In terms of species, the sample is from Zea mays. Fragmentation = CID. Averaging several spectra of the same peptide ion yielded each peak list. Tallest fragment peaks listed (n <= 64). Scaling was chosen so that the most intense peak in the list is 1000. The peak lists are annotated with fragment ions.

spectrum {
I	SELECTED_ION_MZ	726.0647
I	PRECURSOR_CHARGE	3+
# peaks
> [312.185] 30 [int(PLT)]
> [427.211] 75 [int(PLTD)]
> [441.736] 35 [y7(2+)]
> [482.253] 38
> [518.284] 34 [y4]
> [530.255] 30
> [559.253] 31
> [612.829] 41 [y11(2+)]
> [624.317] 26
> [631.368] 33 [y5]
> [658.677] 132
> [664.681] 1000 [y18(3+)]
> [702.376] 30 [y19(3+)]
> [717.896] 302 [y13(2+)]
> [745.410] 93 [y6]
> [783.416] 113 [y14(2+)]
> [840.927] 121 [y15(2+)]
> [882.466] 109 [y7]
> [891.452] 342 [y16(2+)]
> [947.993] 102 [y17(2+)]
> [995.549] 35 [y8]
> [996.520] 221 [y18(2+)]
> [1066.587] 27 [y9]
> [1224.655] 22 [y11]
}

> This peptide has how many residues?
The peptide has 20 residues.

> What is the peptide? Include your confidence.
* ALPLTDMPLGTAIHNIEITR [secure, 99%]